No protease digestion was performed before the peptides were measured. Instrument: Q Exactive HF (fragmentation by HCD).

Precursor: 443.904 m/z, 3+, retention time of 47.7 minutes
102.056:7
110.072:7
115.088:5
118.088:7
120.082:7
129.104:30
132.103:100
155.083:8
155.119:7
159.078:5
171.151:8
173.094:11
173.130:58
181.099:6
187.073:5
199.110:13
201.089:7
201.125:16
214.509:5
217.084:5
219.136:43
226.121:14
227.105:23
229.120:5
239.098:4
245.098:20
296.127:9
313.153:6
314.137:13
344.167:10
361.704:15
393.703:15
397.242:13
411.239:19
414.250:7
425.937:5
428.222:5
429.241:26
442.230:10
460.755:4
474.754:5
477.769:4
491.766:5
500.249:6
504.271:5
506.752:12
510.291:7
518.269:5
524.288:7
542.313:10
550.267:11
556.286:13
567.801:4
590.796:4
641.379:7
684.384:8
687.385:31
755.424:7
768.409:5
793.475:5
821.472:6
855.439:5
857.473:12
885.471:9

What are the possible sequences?
REKQPM(+15.99)VPESL, very high, 99%

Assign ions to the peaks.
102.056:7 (imm(E))
110.072:7 (?)
115.088:5 (?)
118.088:7 (?)
120.082:7 (?)
129.104:30 (?)
132.103:100 (y1)
155.083:8 (?)
155.119:7 (?)
159.078:5 (?)
171.151:8 (?)
173.094:11 (?)
173.130:58 (?)
181.099:6 (?)
187.073:5 (?)
199.110:13 (?)
201.089:7 (?)
201.125:16 (y2-H2O)
214.509:5 (?)
217.084:5 (?)
219.136:43 (y2)
226.121:14 (?)
227.105:23 (?)
229.120:5 (?)
239.098:4 (?)
245.098:20 (?)
296.127:9 (int PES-H2O)
313.153:6 (?)
314.137:13 (int PES)
344.167:10 (int PM(+15.99)V)
361.704:15 (?)
393.703:15 (b6++)
397.242:13 (?)
411.239:19 (?)
414.250:7 (b3)
425.937:5 (?)
428.222:5 (?)
429.241:26 (?)
442.230:10 (?)
460.755:4 (?)
474.754:5 (?)
477.769:4 (?)
491.766:5 (b8++)
500.249:6 (?)
504.271:5 (?)
506.752:12 (?)
510.291:7 (?)
518.269:5 (?)
524.288:7 (?)
542.313:10 (b4)
550.267:11 (?)
556.286:13 (b9++)
567.801:4 (?)
590.796:4 (b10-H2O++)
641.379:7 (?)
684.384:8 (?)
687.385:31 (?)
755.424:7 (?)
768.409:5 (?)
793.475:5 (?)
821.472:6 (b7-CH4SO)
855.439:5 (?)
857.473:12 (a7)
885.471:9 (b7)

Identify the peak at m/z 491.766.
The annotation at m/z 491.766 is b8++, which stands for the first 8 residues (REKQPMVP), charge 2+.

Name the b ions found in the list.
b3, b4, b6, b7, b8 and b9.

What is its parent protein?
DNA replication licensing factor MCM7 (MCM7, P33993), residues 567 to 577.